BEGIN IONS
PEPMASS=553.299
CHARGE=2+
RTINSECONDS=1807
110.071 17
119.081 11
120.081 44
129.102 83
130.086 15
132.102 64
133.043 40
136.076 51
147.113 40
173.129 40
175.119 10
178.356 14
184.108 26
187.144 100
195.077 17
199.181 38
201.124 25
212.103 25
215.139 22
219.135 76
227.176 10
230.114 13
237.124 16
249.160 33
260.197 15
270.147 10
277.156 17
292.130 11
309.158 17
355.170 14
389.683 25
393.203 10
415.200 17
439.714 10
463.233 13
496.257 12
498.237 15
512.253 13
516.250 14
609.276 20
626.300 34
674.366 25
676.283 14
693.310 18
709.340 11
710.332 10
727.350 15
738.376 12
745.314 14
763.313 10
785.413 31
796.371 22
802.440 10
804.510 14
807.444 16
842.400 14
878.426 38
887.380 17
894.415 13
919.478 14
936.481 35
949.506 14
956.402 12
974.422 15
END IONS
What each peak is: 147.113 y1 | 674.366 y6 | 802.440 y7 | 949.506 y8 | 130.086 y1-NH3 | 785.413 y7-NH3 | 393.203 y7-NH3 2+ | 415.200 b4-NH3 | 842.400 b8-H2O | 129.102 a2 | 120.081 Imm-F
ID: GVFQEEGIVK (fairly high, 90%)
Mods: none
Formula: C50H80N12O16
Monoisotopic mass: 1104.5815 Da
Backbone bonds with an ion: 4 of 9
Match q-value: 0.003
Neutral mass: 1104.583 Da
Stretches of unproven order: G1-V2, E5-V9

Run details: The sample derives from Arabidopsis thaliana. Recorded for this sample: material: whole seedlings; time: 11 days old. Digestion protease: trypsin. Instrument: Orbitrap Fusion Lumos; fragmentation: HCD.